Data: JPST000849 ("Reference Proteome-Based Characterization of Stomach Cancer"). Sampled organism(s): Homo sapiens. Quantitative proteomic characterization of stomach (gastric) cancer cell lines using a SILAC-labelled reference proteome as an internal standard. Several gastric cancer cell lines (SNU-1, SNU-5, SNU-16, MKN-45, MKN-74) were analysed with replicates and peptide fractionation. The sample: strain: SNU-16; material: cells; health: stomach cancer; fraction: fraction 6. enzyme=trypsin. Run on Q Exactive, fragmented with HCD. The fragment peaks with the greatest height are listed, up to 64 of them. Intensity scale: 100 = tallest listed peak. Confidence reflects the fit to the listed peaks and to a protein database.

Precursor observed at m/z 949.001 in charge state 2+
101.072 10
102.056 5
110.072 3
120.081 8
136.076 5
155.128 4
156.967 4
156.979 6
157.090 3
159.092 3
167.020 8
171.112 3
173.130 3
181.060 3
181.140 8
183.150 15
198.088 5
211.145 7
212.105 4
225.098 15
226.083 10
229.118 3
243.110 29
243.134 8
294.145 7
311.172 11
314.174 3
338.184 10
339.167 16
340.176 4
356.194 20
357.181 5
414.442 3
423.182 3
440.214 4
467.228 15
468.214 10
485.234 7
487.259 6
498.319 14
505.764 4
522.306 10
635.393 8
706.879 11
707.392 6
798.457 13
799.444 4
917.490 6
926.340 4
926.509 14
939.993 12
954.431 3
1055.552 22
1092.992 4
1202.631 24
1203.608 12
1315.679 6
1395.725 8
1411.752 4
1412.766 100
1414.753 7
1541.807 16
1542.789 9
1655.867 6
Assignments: 101.072 a1 | 102.056 E immonium | 120.081 F immonium | 136.076 Y immonium | 181.140 y1 | 183.150 internal PL-CO | 211.145 internal PL | 225.098 b2-H2O | 226.083 b2-NH3 | 243.110 b2 | 243.134 internal LE | 338.184 b3-H2O | 339.167 b3-NH3 | 356.194 b3 | 467.228 b4-H2O | 468.214 b4-NH3 | 485.234 b4 | 487.259 internal EPLF | 522.306 y4 | 635.393 y5 | 706.879 y11²⁺ | 798.457 y6 | 926.509 y7 | 939.993 prec-H2O²⁺ | 1055.552 y8 | 1202.631 y9 | 1395.725 y11-NH3 | 1412.766 y11 | 1541.807 y12
Putative peptide: QNLEPLFEQYINNLR[Label:13C(6)]
Estimated probability: 0.99
Could also be: none in contention
Modified residues: a heavy SILAC label on R15 | Precursor neutral mass: 1895.987 Da